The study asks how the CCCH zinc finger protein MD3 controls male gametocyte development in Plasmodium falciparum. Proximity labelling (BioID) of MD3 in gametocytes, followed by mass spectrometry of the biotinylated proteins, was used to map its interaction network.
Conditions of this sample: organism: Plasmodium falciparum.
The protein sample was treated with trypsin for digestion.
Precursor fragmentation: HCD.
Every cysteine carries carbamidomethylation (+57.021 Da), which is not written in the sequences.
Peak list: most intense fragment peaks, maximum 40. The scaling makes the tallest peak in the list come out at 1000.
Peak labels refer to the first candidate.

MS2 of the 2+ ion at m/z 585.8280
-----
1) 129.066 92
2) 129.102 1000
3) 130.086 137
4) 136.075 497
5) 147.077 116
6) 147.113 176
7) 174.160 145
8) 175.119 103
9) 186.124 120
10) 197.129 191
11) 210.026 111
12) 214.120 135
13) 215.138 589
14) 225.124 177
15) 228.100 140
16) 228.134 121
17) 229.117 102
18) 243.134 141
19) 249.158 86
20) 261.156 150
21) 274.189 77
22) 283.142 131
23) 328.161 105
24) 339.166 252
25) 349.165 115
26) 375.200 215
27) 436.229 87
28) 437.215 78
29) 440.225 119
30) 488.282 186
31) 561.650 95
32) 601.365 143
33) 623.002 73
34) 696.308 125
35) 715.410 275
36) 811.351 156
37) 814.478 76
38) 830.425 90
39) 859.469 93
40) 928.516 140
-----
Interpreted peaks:
y1	147.113
y2	261.156
y3	375.200
y4	488.282
y5	601.365
y6	715.410
y7	814.478
y8	928.516
b2	243.134
y1-H2O	129.102
y1-NH3	130.086
b2-H2O	225.124
b3-H2O	339.166
a2	215.138
int NVN	328.161
Interpretation: EINVNIINNK
Match confidence: 0.99
Also possible: nothing close
PTMs: none; Formula: C50H87N15O17; Error: +0.9 ppm; Intensity explained: 54%; Cleavages seen: 8 of 9; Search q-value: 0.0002; Order not shown by the fragments: E1-I2